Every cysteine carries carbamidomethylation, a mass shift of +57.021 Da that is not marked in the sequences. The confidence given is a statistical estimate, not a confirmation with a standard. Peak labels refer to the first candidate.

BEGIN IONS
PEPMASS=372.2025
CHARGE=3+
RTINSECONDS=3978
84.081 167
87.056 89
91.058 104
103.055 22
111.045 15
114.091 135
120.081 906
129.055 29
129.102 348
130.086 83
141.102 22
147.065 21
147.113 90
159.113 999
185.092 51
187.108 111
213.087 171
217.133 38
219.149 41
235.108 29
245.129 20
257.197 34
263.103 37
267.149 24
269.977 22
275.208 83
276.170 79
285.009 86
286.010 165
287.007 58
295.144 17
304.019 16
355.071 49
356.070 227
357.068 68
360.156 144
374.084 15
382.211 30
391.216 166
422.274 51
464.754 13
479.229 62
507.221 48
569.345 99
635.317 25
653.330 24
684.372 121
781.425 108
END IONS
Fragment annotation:
- 159.113: a2
- 120.081: imm F
- 129.102: y1-H2O
- 213.087: int. PD
- 84.081: imm K-NH3
- 391.216: y6^2+
- 360.156: int. FPD
- 684.372: y5
- 187.108: b2
- 781.425: y6
- 569.345: y4
- 147.113: y1
- 275.208: y2
- 130.086: y1-NH3
- 276.170: int. FK
- 422.274: y3
- 185.092: int. PD-CO
- 507.221: int. FPDF
- 217.133: int. FP-CO
- 263.103: int. DF
- 257.197: y2-H2O
- 382.211: y6-H2O^2+
- 235.108: int. DF-CO
- 635.317: int. PDFFK
- 267.149: int. FF-CO
- 245.129: int. FP
- 295.144: int. FF
- 464.754: y7^2+
Peptide: SVFPDFFKK, probability 0.99
Precursor mass error: -0.2 ppm; Intensity explained: 76%; Bonds covered: 7 of 8; Measured neutral mass: 1113.586 Da

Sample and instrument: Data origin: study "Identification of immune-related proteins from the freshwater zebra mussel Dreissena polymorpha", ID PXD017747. The sample was obtained from Dreissena polymorpha. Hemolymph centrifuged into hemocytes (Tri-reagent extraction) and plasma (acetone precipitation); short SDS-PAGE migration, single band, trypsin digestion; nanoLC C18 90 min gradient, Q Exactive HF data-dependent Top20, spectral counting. Proteins were subjected to digestion with trypsin. What were the spectra measured on? Q Exactive HF.